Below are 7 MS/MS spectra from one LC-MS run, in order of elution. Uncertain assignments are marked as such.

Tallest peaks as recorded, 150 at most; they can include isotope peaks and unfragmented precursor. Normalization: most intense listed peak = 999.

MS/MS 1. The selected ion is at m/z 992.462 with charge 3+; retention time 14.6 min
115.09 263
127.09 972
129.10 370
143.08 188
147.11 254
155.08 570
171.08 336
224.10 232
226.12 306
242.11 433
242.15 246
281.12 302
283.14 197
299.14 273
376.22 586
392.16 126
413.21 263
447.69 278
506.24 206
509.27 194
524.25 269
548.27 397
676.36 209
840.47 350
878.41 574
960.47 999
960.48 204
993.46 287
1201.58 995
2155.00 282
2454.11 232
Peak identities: y(1) +K (147.11) | y(4) +TGA (376.22) | y(6) +GD (548.27) | y(7) +K (676.36) | y(10) +P(ox)GN (960.47) | y(13) +P(ox)GA (1201.58) | b(2) +GP (155.08) | b(3) +S (242.11) | b(4) +G (299.14) | b(6) +PQ (524.25) | y(1)-H2O (129.10) | y(19)-H2O^2 (878.41) | b(3)-H2O (224.10) | b(4)-H2O (281.12) | b(6)-H2O (506.24) | a(2) (127.09) | internal GP(ox)-CO (143.08) | internal GP(ox) (171.08) | internal PQ (226.12) | internal GPQ (283.14) | internal P(ox)GNK (413.21)
Putative IDs:
1. GPSGPQGP(ox)SGPP(ox)GPKGNSGEP(ox)GAP(ox)GNKGDTGAK, 10%
2. GPSGPQGPSGP(ox)P(ox)GPKGNSGEP(ox)GAP(ox)GNKGDTGAK, 10%
3. GPSGPQGPSGPP(ox)GP(ox)KGNSGEP(ox)GAP(ox)GNKGDTGAK, 10%

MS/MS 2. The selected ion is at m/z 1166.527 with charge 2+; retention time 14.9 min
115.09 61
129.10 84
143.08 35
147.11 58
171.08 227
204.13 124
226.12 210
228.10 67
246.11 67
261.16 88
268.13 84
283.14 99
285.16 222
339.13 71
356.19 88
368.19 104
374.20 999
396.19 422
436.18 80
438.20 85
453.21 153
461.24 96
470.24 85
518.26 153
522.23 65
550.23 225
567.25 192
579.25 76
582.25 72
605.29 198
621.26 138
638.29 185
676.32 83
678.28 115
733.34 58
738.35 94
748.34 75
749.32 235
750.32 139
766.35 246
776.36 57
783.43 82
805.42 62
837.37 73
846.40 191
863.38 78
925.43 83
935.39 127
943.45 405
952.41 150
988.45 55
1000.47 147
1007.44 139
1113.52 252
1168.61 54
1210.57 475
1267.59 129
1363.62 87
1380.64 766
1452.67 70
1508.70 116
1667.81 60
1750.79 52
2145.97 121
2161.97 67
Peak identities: y(1) +K (147.11) | y(2) +G (204.13) | y(3) +G (261.16) | y(4) +P(ox) (374.20) | y(5) +S (461.24) | y(6) +G (518.26) | y(7) +S (605.29) | y(8) +A (676.32) | y(9) +G (733.34) | y(10) +P(ox) (846.40) | y(11) +P (943.45) | y(12) +G (1000.47) | y(13) +P(ox) (1113.52) | y(14) +P (1210.57) | y(15) +G (1267.59) | y(16) +P(ox) (1380.64) | y(18) +GA (1508.70) | y(21) +GNA (1750.79) | y(23)^2 +PQ (988.45) | y(25) +P(ox)G (2145.97) | b(6) (582.25) | b(11) (952.41) | y(1)-H2O (129.10) | y(4)-H2O (356.19) | y(11)-H2O (925.43) | y(16)-NH3 (1363.62) | b(4)-H2O (339.13) | b(5)-H2O (436.18) | b(7)-H2O (621.26) | b(11)-NH3 (935.39) | internal P(ox)G-CO (143.08) | internal P(ox)G (171.08) | internal PQ (226.12) | internal P(ox)GG (228.10) | internal P(ox)GP (268.13) | internal GPQ (283.14) | internal P(ox)GPQ (396.19) | internal P(ox)GPP(ox)G (438.20) | internal P(ox)GPQG (453.21) | internal P(ox)GPQGN (567.25)
Putative IDs:
1. GEP(ox)GPQGNAGAP(ox)GPP(ox)GPP(ox)GASGSP(ox)GGK, 70%

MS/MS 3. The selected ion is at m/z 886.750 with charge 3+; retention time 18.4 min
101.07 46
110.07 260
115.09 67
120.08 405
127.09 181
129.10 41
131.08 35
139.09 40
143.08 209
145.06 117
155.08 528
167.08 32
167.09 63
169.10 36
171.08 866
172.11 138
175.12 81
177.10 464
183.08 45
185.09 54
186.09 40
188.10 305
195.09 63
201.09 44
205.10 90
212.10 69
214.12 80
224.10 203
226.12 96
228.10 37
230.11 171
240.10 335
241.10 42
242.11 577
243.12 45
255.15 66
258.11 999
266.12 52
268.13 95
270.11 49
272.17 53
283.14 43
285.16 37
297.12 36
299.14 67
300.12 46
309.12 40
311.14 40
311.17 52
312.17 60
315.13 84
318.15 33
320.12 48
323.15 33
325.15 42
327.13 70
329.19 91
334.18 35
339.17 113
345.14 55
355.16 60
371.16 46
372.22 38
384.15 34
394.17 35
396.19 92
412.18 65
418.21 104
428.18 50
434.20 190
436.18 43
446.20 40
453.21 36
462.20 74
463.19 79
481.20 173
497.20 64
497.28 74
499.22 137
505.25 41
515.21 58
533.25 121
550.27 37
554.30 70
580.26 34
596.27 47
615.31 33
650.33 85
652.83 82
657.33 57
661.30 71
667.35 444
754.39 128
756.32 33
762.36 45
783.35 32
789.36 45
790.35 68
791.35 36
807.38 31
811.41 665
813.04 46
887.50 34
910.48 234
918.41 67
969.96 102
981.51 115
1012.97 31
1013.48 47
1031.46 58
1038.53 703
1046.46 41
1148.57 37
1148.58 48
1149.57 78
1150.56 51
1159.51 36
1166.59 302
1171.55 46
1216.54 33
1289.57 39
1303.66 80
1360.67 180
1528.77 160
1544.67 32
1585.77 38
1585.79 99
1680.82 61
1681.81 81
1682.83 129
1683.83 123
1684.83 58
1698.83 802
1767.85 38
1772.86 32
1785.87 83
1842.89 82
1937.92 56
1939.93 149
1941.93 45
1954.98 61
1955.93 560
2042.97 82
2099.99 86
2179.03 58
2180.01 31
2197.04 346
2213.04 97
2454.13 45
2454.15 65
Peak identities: y(1) +R (175.12) | y(2) +P (272.17) | y(3) +G (329.19) | y(5) +PA (497.28) | y(6) +G (554.30) | y(7) +P(ox) (667.35) | y(7)^2 (334.18) | y(8) +S (754.39) | y(9) +G (811.41) | y(10) +V (910.48) | y(11) +A (981.51) | y(12) +G (1038.53) | y(13) +Q (1166.59) | y(14) +H (1303.66) | y(15) +G (1360.67) | y(17) +PA (1528.77) | y(18) +G (1585.79) | y(19) +P(ox) (1698.83) | y(20) +S (1785.87) | y(21) +G (1842.89) | y(22) +P(ox) (1955.93) | y(23) +S (2042.97) | y(24) +G (2099.99) | y(25) +P (2197.04) | y(28) +P(ox)GS (2454.13) | b(2) +GF (205.10) | b(3) +P(ox) (318.15) | b(5) +GS (462.20) | y(2)-NH3 (255.15) | y(3)-NH3 (312.17) | y(7)-NH3 (650.33) | y(13)-H2O (1148.58) | y(13)-NH3 (1149.57) | y(19)-H2O (1680.82) | y(19)-NH3 (1681.81) | y(20)-H2O (1767.85) | y(22)-H2O (1937.92) | y(22)-NH3^2 (969.96) | y(23)-H2O^2 (1012.97) | y(23)-NH3^2 (1013.48) | y(25)-H2O (2179.03) | y(25)-NH3 (2180.01) | a(2) (177.10) | a(5) (434.20) | internal PG-CO (127.09) | internal P(ox)G-CO (143.08) | internal GS (145.06) | internal PG (155.08) | internal SP-H2O (167.08) | internal GH-CO (167.09) | internal PA (169.10) | internal P(ox)G (171.08) | internal SP(ox)-H2O (183.08) | internal SP (185.09) | internal QG (186.09) | internal GH (195.09) | internal SP(ox) (201.09) | internal GSP-H2O (224.10) | internal GPA (226.12) | internal P(ox)GS-H2O (240.10) | internal GSP (242.11) | internal P(ox)GS (258.11) | internal HQ (266.12) | internal P(ox)GP (268.13) | internal GPAG (283.14) | internal GAVG (285.16) | internal GSPG (299.14) | internal GSP(ox)G (315.13) | internal GHQ (323.15) | internal P(ox)GPA (339.17) | internal SP(ox)GS (345.14) | internal P(ox)GSP (355.16) | internal P(ox)GSP(ox) (371.16) | internal P(ox)GPAG (396.19) | internal P(ox)GSPG (412.18) | internal P(ox)GSP(ox)G (428.18) | internal P(ox)GSPGS (499.22) | internal P(ox)GPAGH (533.25) | Q immonium (101.07) | H immonium (110.07) | F immonium (120.08) | internal P(ox)GS-H2O M+1 (241.10) | internal GSP M+1 (243.12) | y(19)-NH3 M+1 (1682.83) | y(19)-NH3 M+2 (1683.83) | y(19)-NH3 M+3 (1684.83)
Putative IDs:
1. GFP(ox)GSPGSP(ox)GSP(ox)GPAGHQGAVGSP(ox)GPAGPR, 55%
2. GFP(ox)GSP(ox)GSPGSP(ox)GPAGHQGAVGSP(ox)GPAGPR, 10%

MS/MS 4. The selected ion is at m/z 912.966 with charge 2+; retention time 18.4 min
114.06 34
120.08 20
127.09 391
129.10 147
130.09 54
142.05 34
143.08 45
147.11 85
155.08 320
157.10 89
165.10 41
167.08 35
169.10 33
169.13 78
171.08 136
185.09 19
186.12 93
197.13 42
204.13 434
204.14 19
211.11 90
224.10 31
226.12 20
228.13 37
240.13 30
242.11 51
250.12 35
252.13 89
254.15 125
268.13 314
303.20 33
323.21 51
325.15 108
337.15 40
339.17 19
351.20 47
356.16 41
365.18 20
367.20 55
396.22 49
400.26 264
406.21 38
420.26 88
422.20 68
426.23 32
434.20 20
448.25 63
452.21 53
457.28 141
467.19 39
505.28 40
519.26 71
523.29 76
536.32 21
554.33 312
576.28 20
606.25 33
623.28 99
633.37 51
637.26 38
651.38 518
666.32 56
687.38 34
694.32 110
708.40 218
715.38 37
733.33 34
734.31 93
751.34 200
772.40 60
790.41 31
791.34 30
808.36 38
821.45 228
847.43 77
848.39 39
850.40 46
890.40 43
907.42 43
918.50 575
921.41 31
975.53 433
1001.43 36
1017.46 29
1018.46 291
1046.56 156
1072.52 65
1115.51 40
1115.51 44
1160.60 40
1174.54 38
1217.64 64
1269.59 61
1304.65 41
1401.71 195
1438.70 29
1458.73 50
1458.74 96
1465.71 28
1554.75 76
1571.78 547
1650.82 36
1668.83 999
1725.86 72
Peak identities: y(1) +K (147.11) | y(2) +G (204.13) | y(3) +V (303.20) | y(4) +P (400.26) | y(5) +G (457.28) | y(6) +P (554.33) | y(7) +P (651.38) | y(8) +G (708.40) | y(9) +P(ox) (821.45) | y(10) +P (918.50) | y(11) +G (975.53) | y(12) +A (1046.56) | y(13) +N (1160.60) | y(14) +G (1217.64) | y(15) +S (1304.65) | y(16) +P (1401.71) | y(17) +G (1458.73) | y(18) +P(ox) (1571.78) | y(19) +P (1668.83) | y(20) +G (1725.86) | b(2) +VG (157.10) | b(3) +P (254.15) | b(4) +P(ox) (367.20) | b(10) (850.40) | b(11) +G (907.42) | b(14) +PP(ox)G (1174.54) | y(1)-NH3 (130.09) | y(2)-H2O (186.12) | y(18)-NH3 (1554.75) | y(19)-H2O (1650.82) | b(5)-H2O (406.21) | b(11)-NH3 (890.40) | a(2) (129.10) | internal GP-CO (127.09) | internal P(ox)G-CO (143.08) | internal GP (155.08) | internal PS-H2O (167.08) | internal PV-CO (169.13) | internal P(ox)G (171.08) | internal PS (185.09) | internal PV (197.13) | internal PP(ox) (211.11) | internal GPS-H2O (224.10) | internal AGP (226.12) | internal GPS (242.11) | internal GPP (252.13) | internal GPP(ox) (268.13) | internal GPP(ox)G (325.15) | internal AGPP(ox) (339.17) | internal PGPV (351.20) | internal PSGN (356.16) | internal PP(ox)GP (365.18) | internal P(ox)GPPG (422.20) | internal PPGPV (448.25) | internal PP(ox)GPS (452.21) | internal PPGPVG (505.28) | internal PP(ox)GPPG (519.26)
Putative IDs:
1. VGPP(ox)GPSGNAGPP(ox)GPPGPVGK, 90%
Cleavages seen: 20 of 20
Organism: Equus caballus

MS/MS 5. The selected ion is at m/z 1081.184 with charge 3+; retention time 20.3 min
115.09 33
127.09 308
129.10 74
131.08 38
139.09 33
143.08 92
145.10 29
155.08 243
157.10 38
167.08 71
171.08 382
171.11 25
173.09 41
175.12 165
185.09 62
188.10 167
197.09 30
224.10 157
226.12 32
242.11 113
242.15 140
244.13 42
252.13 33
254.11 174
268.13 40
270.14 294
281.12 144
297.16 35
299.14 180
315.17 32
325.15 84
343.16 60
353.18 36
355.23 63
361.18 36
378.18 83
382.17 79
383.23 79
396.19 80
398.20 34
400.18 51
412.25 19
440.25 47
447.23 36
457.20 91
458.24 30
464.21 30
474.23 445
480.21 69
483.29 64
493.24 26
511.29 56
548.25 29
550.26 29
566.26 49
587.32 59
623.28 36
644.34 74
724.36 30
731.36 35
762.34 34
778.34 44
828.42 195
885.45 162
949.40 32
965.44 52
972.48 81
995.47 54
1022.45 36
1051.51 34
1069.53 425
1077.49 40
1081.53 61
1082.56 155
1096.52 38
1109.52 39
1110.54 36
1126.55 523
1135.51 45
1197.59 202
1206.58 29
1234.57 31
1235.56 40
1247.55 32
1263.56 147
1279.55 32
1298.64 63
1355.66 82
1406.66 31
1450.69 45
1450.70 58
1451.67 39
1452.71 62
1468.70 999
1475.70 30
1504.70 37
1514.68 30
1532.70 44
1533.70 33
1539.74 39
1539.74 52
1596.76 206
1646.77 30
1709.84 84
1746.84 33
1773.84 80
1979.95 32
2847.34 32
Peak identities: y(1) +R (175.12) | y(3) +GE (361.18) | y(4) +P(ox) (474.23) | y(5) +L (587.32) | y(6) +G (644.34) | y(7) +S (731.36) | y(8) +P (828.42) | y(9) +G (885.45) | y(10) +S (972.48) | y(11) +P (1069.53) | y(12) +G (1126.55) | y(13) +A (1197.59) | y(14) +T (1298.64) | y(15) +G (1355.66) | y(16) +P(ox) (1468.70) | y(17) +A (1539.74) | y(18) +G (1596.76) | y(19) +L (1709.84) | b(2) +GP (155.08) | b(3) +S (242.11) | b(4) +G (299.14) | b(5) +P (396.19) | b(7) +P(ox)G (566.26) | b(9) +PD (778.34) | b(11) +GN (949.40) | b(12) +K (1077.49) | b(14) +GE (1263.56) | b(17) +P(ox)GV (1532.70) | b(20) +LGA (1773.84) | y(4)-NH3 (457.20) | y(11)-H2O (1051.51) | y(12)-NH3 (1109.52) | y(16)-H2O (1450.69) | y(16)-NH3 (1451.67) | b(3)-H2O (224.10) | b(4)-H2O (281.12) | b(5)-H2O (378.18) | b(7)-H2O (548.25) | b(14)-H2O^2 (623.28) | b(17)-H2O (1514.68) | a(2) (127.09) | a(14) (1235.56) | a(17) (1504.70) | internal GV-CO (129.10) | internal P(ox)G-CO (143.08) | internal TA-CO (145.10) | internal GV (157.10) | internal PS-H2O (167.08) | internal P(ox)G (171.08) | internal LG (171.11) | internal TA (173.09) | internal PS (185.09) | internal AGP (226.12) | internal LGA (242.15) | internal GPP(ox) (268.13) | internal P(ox)GV (270.14) | internal KGE-H2O (297.16) | internal KGE (315.17) | internal GPP(ox)G (325.15) | internal AP(ox)GT (343.16) | internal P(ox)GVL (383.23) | internal P(ox)GTAG (400.18) | internal P(ox)GVLG (440.25) | internal PP(ox)GPD (480.21) | internal P(ox)GVLGA (511.29) | b(17) M+1 (1533.70)
Putative IDs:
1. GPSGPP(ox)GPDGNKGEP(ox)GVLGAP(ox)GTAGPSGPSGLP(ox)GER, 70%

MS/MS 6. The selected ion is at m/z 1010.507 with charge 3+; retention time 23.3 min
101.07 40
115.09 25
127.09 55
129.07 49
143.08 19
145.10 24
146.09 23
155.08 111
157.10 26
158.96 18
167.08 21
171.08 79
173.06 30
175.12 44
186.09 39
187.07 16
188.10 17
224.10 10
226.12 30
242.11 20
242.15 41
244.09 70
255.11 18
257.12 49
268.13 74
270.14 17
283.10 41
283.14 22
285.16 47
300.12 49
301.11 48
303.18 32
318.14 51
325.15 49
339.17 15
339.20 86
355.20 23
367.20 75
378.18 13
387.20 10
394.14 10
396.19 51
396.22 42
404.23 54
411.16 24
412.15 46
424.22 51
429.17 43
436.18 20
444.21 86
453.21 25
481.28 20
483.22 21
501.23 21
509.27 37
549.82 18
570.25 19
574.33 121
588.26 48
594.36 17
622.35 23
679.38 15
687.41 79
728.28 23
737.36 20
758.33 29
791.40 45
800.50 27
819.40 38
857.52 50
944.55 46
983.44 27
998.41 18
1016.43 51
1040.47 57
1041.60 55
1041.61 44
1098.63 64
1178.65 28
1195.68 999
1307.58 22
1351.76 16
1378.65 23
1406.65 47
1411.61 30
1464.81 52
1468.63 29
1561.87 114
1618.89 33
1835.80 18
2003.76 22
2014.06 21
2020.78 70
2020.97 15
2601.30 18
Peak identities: y(1) +R (175.12) | y(3) +GA (303.18) | y(4) +T (404.23) | y(6) +GI (574.33) | y(7) +I (687.41) | y(8) +L (800.50) | y(9) +G (857.52) | y(10) +S (944.55) | y(11) +P (1041.61) | y(12) +G (1098.63) | y(12)^2 (549.82) | y(13) +P (1195.68) | y(15) +GV (1351.76) | y(16) +P(ox) (1464.81) | y(17) +P (1561.87) | y(18) +G (1618.89) | y(28) (2601.30) | b(2) +GD (173.06) | b(3) +A (244.09) | b(4) +G (301.11) | b(5) +Q (429.17) | b(8) +P(ox)GE (728.28) | b(15) (1411.61) | b(16) +G (1468.63) | y(4)-NH3 (387.20) | y(13)-NH3 (1178.65) | b(4)-H2O (283.10) | b(5)-H2O (411.16) | b(5)-NH3 (412.15) | internal GP-CO (127.09) | internal AG (129.07) | internal P(ox)G-CO (143.08) | internal GP (155.08) | internal GV (157.10) | internal P(ox)G (171.08) | internal GQ (186.09) | internal DA (187.07) | internal QP(ox) (242.11) | internal AGQ (257.12) | internal GPP(ox) (268.13) | internal P(ox)GV (270.14) | internal QGP (283.14) | internal P(ox)GE (300.12) | internal GPP(ox)G (325.15) | internal PGPS (339.17) | internal PSGL (355.20) | internal PP(ox)GV (367.20) | internal P(ox)QGP (396.19) | internal P(ox)GVPG (424.22) | internal PGPSGL (509.27) | Q immonium (101.07)
Putative IDs:
1. GDAGQP(ox)GEKGSP(ox)GP(ox)QGPP(ox)GVPGPSGLIGITGAR, 70%

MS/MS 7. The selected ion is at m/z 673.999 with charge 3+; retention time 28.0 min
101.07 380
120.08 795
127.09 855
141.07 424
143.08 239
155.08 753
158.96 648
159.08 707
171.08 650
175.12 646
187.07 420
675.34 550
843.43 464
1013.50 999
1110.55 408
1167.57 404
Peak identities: y(1) +R (175.12) | y(8) (843.43) | y(10) +P(ox)G (1013.50) | y(11) +P (1110.55) | y(12) +G (1167.57) | b(2) +GE (187.07) | a(2) (159.08) | internal GP-CO (127.09) | internal P(ox)G-CO (143.08) | internal GP (155.08) | internal P(ox)G (171.08) | Q immonium (101.07)
Putative IDs:
1. GEP(ox)GPTGIQGPP(ox)GPAGEEGKR, 35%

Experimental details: The analysed material came from Equus caballus. Recorded for this sample: material: superficial digital flexor tendon interfascicular matrix; time: 1-2 years. Proteins were proteolysed with trypsin. These spectra were measured on Q Exactive.